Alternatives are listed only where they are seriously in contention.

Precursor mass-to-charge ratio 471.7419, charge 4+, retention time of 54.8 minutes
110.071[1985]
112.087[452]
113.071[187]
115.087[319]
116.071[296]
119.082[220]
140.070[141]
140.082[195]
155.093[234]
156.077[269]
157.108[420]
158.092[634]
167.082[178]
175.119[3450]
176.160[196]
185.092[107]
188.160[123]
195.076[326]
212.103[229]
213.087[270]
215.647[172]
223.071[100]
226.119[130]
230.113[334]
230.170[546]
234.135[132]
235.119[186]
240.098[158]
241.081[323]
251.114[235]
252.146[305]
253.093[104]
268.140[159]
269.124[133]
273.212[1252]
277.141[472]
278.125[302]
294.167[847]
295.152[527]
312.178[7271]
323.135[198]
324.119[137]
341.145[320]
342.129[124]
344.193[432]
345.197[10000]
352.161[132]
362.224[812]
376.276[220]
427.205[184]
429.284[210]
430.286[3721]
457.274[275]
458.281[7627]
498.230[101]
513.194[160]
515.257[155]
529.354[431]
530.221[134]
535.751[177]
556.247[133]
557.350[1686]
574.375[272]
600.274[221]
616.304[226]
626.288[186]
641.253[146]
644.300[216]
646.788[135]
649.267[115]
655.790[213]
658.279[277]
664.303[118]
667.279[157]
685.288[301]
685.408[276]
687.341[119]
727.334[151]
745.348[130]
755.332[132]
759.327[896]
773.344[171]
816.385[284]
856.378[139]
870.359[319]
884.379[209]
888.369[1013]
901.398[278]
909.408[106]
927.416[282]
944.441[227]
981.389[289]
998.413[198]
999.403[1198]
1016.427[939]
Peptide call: (tmt)-DIVQETQREEDHR (very high, 99%)
Modifications: a TMT 6/10/11-plex tag on the N-terminus
Mass error: +2.6 ppm
Intensity explained: 69%
Bond coverage: 10 of 12
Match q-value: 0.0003
Source protein: Mitotic interactor and substrate of PLK1 (MISP, Q8IVT2)
Organism: Homo sapiens
Order not shown by the fragments: T6-R8
Fragment ions: 110.07: imm(H); 112.09: imm(R-NH3); 157.11: y1-H2O; 158.09: y1-NH3; 175.12: y1; 212.10: internal TQ-H2O; 230.11: internal TQ; 230.17: intact tag; 253.09: internal DH; 294.17: y2-H2O; 295.15: y2-NH3; 312.18: y2; 345.20: b1; 427.21: y3; 430.29: a2; 458.28: b2; 515.26: internal ETQR; 529.35: a3; 530.22: internal REED; 535.75: y8²⁺; 556.25: y4; 557.35: b3; 600.27: y9²⁺; 655.79: y10-NH3²⁺; 664.30: y10²⁺; 667.28: y5-H2O; 685.29: y5; 685.41: b4

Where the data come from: Sample from Homo sapiens. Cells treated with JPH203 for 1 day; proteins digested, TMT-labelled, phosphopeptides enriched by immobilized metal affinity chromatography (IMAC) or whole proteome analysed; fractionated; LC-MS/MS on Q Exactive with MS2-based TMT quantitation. Sample details: strain: KKU-100; material: biliary tract cancer cells; extract: whole proteome. Proteins were cut into peptides with trypsin. Instrument | Q Exactive.